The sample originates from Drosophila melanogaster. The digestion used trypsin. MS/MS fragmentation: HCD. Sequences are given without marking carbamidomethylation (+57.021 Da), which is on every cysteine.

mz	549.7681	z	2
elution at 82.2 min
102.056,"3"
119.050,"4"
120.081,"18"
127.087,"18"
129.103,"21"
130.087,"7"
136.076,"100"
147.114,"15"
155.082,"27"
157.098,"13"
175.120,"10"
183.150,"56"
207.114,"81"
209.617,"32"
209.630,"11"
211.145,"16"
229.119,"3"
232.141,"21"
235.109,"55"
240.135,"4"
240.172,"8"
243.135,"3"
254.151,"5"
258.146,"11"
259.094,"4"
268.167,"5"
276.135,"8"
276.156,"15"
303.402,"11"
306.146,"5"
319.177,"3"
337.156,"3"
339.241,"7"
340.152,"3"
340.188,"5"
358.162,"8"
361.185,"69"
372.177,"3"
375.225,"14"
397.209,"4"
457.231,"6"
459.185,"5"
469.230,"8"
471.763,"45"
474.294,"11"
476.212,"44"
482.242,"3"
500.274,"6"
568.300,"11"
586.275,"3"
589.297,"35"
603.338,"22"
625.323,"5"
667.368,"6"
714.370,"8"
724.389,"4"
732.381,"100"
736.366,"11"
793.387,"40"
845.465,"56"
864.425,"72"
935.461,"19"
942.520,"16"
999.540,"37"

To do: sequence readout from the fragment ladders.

With m/z 549.7681 and charge 2+, the precursor has a neutral mass of 1097.522 Da.

y series from the C-terminal end, starting value H2O + H+ (19.018):
y1 175.120: +156.102 = R
y2 232.141: +57.021 = G
y3 361.185: +129.044 = E
y4 476.212: +115.027 = a gap consistent with D
y5 589.297: +113.085 = L/I
y6 736.366: +147.069 = F
y7 793.387: +57.021 = G
y8 864.425: +71.038 = A
y9 935.461: +71.036 = A
Subtracting the last y ion from MH+: 163.07 = Y

b ions, from the N-terminus, starting at a proton (1.007):
b2 235.109: +234.102 = possibly A + Y, or F + S, or H + P (order not shown)
b3 306.146: +71.037 = A

That gives YAAGFL[115.027]EGR; these steps do not settle the rest. I and L are not distinguished.

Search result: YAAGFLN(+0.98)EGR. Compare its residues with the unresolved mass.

115.027: N(+0.98), 115.027 by calculation
Peptide mass: 1097.514 Da (calculated).

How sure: very high, 99%
Identified fragments:
immonium Y: 136.08
a2: 207.11
y8: 864.43
y3: 361.19
b2: 235.11
y4: 476.21
y7: 793.39
y5: 589.30
y2: 232.14
y9: 935.46
immonium F: 120.08
y6: 736.37
y1: 175.12
int(LN(+0.98)E): 358.16
int(AGF): 276.14
y4-NH3: 459.19
b3: 306.15
immonium E: 102.06
int(LN(+0.98)): 229.12
int(LN(+0.98)E-H2O): 340.15